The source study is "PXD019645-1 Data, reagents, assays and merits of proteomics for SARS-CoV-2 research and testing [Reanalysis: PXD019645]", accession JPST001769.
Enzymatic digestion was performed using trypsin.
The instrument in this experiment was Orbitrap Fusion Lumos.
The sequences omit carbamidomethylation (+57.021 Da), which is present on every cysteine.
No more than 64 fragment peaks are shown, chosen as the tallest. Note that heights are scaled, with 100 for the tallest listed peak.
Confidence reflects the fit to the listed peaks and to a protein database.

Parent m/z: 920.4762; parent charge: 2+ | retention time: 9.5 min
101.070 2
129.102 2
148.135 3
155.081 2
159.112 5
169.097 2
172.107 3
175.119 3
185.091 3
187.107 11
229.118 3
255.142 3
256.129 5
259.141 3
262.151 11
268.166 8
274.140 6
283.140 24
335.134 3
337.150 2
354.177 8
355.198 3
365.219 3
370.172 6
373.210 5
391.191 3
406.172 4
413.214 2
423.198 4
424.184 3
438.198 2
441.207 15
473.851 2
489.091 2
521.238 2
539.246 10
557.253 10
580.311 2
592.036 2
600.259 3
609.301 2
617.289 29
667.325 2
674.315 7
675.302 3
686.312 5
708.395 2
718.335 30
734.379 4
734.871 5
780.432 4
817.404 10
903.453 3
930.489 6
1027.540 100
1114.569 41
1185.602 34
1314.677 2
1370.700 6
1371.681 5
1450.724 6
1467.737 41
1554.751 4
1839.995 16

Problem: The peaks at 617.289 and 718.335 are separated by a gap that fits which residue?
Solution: Here the gap is 101.046, a match for threonine (T) with its residue mass of 101.048.

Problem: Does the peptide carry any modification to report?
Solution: No modifications to list.

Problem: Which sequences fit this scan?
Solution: VSVSPGQASPLVTPEESR
Probability: 99%
Not ruled out: none

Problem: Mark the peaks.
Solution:
101.070  imm. Q
155.081  internal PG
159.112  a2
169.097  b2-H2O
175.119  y1
185.091  internal SP
187.107  b2
256.129  internal ASP
262.151  y2
268.166  b3-H2O
274.140  internal SVS
283.140  internal PGQ
354.177  internal PGQA
355.198  b4-H2O
370.172  internal SPGQ
373.210  b4
391.191  y3
441.207  internal PGQAS
600.259  y5-NH3
617.289  y5
718.335  y6
734.379  y14^2+
817.404  y7
930.489  y8
1027.540  y9
1114.569  y10
1185.602  y11
1370.700  y13
1450.724  y14-NH3
1467.737  y14
1554.751  y15

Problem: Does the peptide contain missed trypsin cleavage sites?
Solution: There are none.